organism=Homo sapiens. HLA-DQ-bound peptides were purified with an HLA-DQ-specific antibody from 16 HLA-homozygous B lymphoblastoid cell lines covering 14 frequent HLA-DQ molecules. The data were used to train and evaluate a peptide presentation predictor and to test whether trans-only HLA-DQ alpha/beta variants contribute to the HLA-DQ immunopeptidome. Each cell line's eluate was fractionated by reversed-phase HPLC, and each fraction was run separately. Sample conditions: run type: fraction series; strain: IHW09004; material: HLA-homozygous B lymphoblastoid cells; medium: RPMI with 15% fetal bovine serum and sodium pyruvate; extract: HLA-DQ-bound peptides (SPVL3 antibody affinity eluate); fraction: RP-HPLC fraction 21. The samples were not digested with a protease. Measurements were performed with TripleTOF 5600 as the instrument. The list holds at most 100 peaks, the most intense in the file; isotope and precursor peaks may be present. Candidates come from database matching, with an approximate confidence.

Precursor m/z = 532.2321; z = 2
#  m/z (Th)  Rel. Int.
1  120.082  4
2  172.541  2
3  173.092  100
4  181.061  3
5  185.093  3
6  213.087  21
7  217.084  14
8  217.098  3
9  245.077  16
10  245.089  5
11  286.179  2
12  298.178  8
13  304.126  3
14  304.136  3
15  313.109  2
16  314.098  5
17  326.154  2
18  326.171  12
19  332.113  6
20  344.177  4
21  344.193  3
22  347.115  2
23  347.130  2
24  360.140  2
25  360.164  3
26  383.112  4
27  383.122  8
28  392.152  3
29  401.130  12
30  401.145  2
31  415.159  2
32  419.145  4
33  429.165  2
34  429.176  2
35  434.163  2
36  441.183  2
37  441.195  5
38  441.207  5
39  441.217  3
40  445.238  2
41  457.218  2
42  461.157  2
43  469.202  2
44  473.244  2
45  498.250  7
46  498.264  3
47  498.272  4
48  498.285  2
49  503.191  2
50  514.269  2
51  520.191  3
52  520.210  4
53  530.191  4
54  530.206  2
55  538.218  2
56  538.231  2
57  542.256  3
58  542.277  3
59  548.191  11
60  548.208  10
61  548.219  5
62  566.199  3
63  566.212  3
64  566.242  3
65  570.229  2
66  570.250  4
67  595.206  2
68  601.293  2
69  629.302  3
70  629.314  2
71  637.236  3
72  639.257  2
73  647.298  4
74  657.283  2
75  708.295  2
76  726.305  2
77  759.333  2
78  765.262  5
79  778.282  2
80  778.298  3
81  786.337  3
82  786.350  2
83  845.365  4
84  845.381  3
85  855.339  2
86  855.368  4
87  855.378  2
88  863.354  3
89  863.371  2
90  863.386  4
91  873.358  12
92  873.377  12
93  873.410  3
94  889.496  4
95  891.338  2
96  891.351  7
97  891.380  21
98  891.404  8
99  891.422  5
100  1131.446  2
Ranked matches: {"DESSFPDIPG": "99%"}
Modified residues: none
Bond coverage: 6 of 9
From protein: Amino acid transporter heavy chain SLC3A2 (SLC3A2, P08195)
Residues: 492-501
Peaks accounted for:
120.08  immonium F
173.09  y2
185.09  int. PD-28
213.09  int. PD
217.08  a2
245.08  b2
286.18  y3
314.10  b3-18
326.17  int. PDI
332.11  b3
401.13  b4-18
419.15  b4
473.24  int. FPDI
498.25  y5
538.22  a5
548.19  b5-18
566.21  b5
778.28  b7
863.39  a8
873.36  b8-18
891.38  b8